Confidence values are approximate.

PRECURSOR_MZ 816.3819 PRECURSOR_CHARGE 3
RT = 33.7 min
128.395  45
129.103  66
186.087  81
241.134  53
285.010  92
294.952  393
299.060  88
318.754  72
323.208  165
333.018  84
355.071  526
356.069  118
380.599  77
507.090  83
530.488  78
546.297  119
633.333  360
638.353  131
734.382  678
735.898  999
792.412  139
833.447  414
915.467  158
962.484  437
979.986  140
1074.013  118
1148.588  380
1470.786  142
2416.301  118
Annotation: b3 at 186.087 | PPK internal at 323.208 | y5 at 546.297 | y6 at 633.333 | PPKSVE internal at 638.353 | y7 at 734.382 | y14^2 at 735.898 | y8 at 833.447 | y17^2 at 915.467 | y9 at 962.484 | y18^2 at 979.986 | y20^2 at 1074.013 | y11 at 1148.588 | y14 at 1470.786
Rank 1: GAGDGMETEEPPKSVEVTSGVQSR (prob. 0.90)
Elemental formula: C99H163N29O41S; Monoisotopic mass: 2446.1282 Da; Precursor mass error: -1.8 ppm; Cleavages seen: 11 of 23; Protein match: Golgin-45 (BLZF1, Q9H2G9); Species: Homo sapiens; Order not shown by the fragments: G1-G3, G5-M6, T8-E10, P11-K13, S14-V15, G20-R24

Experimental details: Sample from Homo sapiens. Digestion was done with trypsin. The technique used to fragment the peptides was HCD.